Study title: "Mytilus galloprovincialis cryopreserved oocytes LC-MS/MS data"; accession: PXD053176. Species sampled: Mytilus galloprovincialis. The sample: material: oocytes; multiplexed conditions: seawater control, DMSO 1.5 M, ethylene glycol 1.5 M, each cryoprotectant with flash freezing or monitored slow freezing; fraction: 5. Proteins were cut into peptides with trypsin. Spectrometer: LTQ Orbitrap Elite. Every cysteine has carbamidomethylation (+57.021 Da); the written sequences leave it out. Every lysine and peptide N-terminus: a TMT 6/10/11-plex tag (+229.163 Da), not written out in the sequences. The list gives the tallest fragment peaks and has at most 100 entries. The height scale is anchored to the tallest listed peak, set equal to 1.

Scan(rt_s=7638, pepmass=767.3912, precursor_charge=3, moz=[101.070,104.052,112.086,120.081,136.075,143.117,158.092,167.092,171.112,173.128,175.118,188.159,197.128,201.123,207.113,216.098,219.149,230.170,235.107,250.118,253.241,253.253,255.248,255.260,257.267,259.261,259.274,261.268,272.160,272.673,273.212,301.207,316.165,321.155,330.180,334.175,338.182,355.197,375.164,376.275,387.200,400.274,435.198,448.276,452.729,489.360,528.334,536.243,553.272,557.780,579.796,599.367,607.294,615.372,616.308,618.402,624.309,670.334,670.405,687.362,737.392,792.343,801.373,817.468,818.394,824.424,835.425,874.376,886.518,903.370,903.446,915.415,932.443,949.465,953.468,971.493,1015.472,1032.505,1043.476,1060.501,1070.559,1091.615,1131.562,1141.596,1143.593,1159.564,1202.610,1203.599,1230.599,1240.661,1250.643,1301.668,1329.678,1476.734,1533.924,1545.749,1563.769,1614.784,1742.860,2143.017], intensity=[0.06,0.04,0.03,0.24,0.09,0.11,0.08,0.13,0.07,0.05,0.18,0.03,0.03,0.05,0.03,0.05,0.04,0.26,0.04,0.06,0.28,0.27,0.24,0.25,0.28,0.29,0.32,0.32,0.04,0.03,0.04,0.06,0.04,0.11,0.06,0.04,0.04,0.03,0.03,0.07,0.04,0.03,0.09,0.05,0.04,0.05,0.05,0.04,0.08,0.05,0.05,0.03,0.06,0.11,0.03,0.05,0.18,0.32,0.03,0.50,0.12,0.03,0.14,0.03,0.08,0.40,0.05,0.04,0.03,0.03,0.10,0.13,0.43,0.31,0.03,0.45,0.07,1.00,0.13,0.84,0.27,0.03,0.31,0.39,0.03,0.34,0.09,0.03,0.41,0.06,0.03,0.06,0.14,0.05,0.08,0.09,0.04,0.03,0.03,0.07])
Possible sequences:
1. GREDMNQVAVFSLATNYR | almost certain, 99%
Molecular formula: C96[13C]4H159N28[15N]O31S; Backbone bonds with an ion: 13 of 17; Protein's organism: Mytilus galloprovincialis; Observed mass: 2299.152 Da; Order not fixed by the main ion series: G1-D4, T15-N16
Matched peaks:
ion	m/z
imm(Q)	101.070
imm(M)	104.052
imm(R-NH3)	112.086
imm(F)	120.081
imm(Y)	136.075
internal VA-CO	143.117
y1-NH3	158.092
internal VA	171.112
internal SL-CO	173.128
y1	175.118
internal SL	201.123
internal FS-CO	207.113
internal TN	216.098
cleaved tag	230.170
internal FS	235.107
internal SLA	272.160
internal VFS-H2O	316.165
y2-NH3	321.155
internal VFS	334.175
y2	338.182
y3-NH3	435.198
y4-NH3	536.243
y4	553.272
y5	624.309
b4-NH3	670.334
b4	687.362
y6	737.392
b5-NH3	801.373
b5	818.394
y7	824.424
b6-NH3	915.415
b6	932.443
y8	971.493
a7	1032.505
b7-NH3	1043.476
b7	1060.501
y9	1070.559
y10	1141.596
b8	1159.564
a9	1202.610
b9	1230.599
y11	1240.661
b10	1329.678
b11	1476.734
b12-H2O	1545.749
b12	1563.769